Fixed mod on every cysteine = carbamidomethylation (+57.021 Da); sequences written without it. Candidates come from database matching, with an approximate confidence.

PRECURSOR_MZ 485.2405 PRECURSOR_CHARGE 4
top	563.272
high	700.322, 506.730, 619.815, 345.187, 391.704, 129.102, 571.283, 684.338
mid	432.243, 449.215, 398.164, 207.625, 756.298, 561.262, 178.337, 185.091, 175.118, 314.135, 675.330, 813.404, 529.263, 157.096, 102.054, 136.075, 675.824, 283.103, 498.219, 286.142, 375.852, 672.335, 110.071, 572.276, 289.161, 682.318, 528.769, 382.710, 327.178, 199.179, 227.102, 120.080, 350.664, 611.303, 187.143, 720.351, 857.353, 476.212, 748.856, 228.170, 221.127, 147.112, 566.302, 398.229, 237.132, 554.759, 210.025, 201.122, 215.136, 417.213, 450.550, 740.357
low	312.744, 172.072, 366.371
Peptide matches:
1) RTSPEELLN[Deamidated]DHARENR (0.99)
PTMs: deamidation on N9
Calculated monoisotopic mass: 1936.9351 Da
Error: -1.1 ppm
Intensity explained: 64%
Cleavages seen: 10 of 15
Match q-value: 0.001
Observed mass: 1936.933 Da
Order taken from the database: R1-S3, H11-E14
Ion assignments:
y1	175.118
y2	289.161
y6++	391.704
y7++	449.215
y8++	506.730
y9++	563.272
y9+++	375.852
y10++	619.815
y11++	684.338
y12++	748.856
b3	345.187
b5	571.283
b5++	286.142
b6	700.322
b6++	350.664
b7	813.404
y8-NH3++	498.219
y9-NH3++	554.759
y10-NH3++	611.303
y11-H2O++	675.330
y11-NH3++	675.824
b3-H2O	327.178
b6-H2O	682.318
int. SP-CO	157.096
int. SP	185.091
int. PE	227.102
int. SPE	314.135
imm. E	102.054
imm. H	110.071

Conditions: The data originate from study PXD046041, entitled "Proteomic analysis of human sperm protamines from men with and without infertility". In terms of species, the sample is from Homo sapiens. Conditions of this sample: material: sperm; extract: acid-extracted protamines, gel bands of protamine 1 and 2. The proteins were cleaved with trypsin. Tandem mass spectra were obtained on Orbitrap Fusion Lumos.